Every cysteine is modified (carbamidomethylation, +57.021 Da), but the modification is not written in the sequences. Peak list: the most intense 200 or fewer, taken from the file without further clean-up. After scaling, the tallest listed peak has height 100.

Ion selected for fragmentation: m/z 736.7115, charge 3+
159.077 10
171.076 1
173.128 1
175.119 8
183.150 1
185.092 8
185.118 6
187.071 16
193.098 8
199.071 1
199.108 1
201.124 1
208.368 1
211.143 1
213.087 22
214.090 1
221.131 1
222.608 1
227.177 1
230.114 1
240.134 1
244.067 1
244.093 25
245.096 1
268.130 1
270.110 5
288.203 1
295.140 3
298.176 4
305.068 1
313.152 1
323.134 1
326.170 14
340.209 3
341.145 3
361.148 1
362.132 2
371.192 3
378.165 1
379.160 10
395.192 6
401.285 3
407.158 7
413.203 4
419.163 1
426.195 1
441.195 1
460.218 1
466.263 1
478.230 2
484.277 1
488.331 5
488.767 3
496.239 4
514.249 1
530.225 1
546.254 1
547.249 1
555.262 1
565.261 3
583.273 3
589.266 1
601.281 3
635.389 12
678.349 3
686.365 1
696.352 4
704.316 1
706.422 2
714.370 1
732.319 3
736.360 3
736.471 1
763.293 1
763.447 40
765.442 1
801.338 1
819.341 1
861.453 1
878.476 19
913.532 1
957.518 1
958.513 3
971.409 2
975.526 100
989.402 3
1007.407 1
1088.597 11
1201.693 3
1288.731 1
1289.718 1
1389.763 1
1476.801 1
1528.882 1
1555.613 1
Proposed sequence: DAGYPDISTSILPDGAFSLIR, 99%
Formula: C99H154N24O33; Error: +0.7 ppm; Explained intensity: 73%; From protein: Ubiquinone biosynthesis protein (BJF96_g10028, A0A2J8D0G8); Protein positions: 67-87; Taxon: Verticillium dahliae; Order not shown by the fragments: D1-A2, P5-I7, F17-S18
Peak identities: 159.08 is a2 | 173.13 is internal IS-CO | 175.12 is y1 | 183.15 is internal LP-CO | 185.09 is internal PD-CO | 187.07 is b2 | 201.12 is internal IS | 211.14 is internal LP | 213.09 is internal PD | 214.09 is internal PD iso1 | 227.18 is internal IL | 244.09 is b3 | 245.10 is b3 iso1 | 270.11 is internal PDG | 288.20 is y2 | 326.17 is internal PDI | 341.15 is internal PDGA | 379.16 is a4 | 401.29 is y3 | 407.16 is b4 | 413.20 is internal PDIS | 514.25 is internal PDIST | 601.28 is internal PDISTS | 635.39 is y5 | 706.42 is y6 | 732.32 is b7 | 763.45 is y7 | 801.34 is b8-H2O | 861.45 is y8-NH3 | 878.48 is y8 | 957.52 is y9-H2O | 975.53 is y9 | 1201.69 is y11 | 1288.73 is y12 | 1389.76 is y13 | 1476.80 is y14

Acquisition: The sample was sourced from Verticillium dahliae JR2. Digestion was done with trypsin. Mass spectrometer used: Q Exactive HF. Processing: isotope clusters collapsed and converted to charge 1; other peaks left as measured.